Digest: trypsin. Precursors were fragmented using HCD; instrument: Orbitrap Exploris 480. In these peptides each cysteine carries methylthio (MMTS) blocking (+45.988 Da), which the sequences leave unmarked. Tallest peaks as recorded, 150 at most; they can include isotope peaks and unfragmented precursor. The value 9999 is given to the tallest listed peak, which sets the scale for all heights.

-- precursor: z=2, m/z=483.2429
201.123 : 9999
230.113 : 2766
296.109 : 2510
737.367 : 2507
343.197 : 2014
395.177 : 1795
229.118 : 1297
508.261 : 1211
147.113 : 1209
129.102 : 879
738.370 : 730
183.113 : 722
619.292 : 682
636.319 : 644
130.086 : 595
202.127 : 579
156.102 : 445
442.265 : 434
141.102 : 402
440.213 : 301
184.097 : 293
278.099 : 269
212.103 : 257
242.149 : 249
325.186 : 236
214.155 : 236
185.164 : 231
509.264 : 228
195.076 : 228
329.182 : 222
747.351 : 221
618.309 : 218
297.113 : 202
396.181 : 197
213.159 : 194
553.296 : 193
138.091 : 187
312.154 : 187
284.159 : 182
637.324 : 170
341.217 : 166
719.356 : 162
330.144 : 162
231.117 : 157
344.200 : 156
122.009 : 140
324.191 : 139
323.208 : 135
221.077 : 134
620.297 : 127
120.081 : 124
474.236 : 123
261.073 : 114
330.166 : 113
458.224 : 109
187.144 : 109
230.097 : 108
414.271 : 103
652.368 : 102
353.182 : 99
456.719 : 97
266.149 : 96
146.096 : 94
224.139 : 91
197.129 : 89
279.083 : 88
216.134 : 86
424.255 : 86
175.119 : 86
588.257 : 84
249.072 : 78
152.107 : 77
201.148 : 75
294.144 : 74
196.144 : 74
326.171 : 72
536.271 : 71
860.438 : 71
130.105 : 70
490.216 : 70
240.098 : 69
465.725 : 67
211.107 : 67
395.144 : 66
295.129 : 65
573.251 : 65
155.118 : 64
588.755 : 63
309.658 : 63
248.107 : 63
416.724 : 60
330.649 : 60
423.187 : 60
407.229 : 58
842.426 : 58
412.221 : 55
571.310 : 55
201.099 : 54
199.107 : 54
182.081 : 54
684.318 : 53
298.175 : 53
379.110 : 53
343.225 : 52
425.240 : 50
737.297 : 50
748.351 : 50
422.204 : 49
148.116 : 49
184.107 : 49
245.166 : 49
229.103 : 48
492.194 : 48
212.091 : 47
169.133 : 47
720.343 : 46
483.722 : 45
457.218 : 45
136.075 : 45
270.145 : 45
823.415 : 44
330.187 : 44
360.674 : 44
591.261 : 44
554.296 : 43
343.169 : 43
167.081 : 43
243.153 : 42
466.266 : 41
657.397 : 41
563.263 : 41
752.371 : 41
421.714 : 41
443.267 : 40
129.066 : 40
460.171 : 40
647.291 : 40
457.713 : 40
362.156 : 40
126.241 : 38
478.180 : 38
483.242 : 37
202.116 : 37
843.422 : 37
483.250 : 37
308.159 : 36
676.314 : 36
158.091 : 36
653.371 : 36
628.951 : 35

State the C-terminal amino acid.
Lysine (K)

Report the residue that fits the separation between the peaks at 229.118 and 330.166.
The observed gap, 101.048, agrees with the residue mass of threonine (T), 101.048.

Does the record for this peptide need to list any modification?
Modifications to report: none.

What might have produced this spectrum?
DLTQIVCK, confident, 99%

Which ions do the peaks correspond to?
147.11: y(1)
296.11: y(2)
395.18: y(3)
508.26: y(4)
636.32: y(5)
737.37: y(6)
229.12: b(2)
330.17: b(3)
458.22: b(4)
571.31: b(5)
129.10: y(1)-H2O
130.09: y(1)-NH3
278.10: y(2)-H2O
279.08: y(2)-NH3
619.29: y(5)-NH3
719.36: y(6)-H2O
720.34: y(6)-NH3
360.67: y(6)-NH3++
416.72: y(7)-H2O++
211.11: b(2)-H2O
312.15: b(3)-H2O
440.21: b(4)-H2O
553.30: b(5)-H2O
652.37: b(6)-H2O
201.12: a(2)
474.24: precursor-H2O++
483.24: precursor++
185.16: int IV-CO
202.12: int TQ-CO
212.10: int TQ-H2O
213.16: int IV
214.16: int QI-CO
221.08: int VC-CO
230.11: int TQ
242.15: int QI
249.07: int VC
325.19: int LTQ-H2O
341.22: int QIV
343.20: int LTQ
362.16: int IVC
442.27: int TQIV
490.22: int QIVC
130.11: y(1)-H2O isotope
148.12: y(1) isotope
202.13: a(2) isotope
231.12: int TQ isotope
243.15: int QI isotope
297.11: y(2) isotope
344.20: int LTQ isotope
396.18: y(3) isotope
443.27: int TQIV isotope
509.26: y(4) isotope
554.30: b(5)-H2O isotope
620.30: y(5)-NH3 isotope
637.32: y(5) isotope
653.37: b(6)-H2O isotope
738.37: y(6) isotope

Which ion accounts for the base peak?
Ion: a(2). m/z: 201.123. Corresponds to the first 2 residues (DL), charge 1+, minus CO.

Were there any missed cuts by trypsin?
Missed cleavages: none.

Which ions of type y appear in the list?
y1, y2, y3, y4, y5 and y6.

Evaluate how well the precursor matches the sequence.
Theory gives m/z 483.2434; the error is then -1.0 ppm.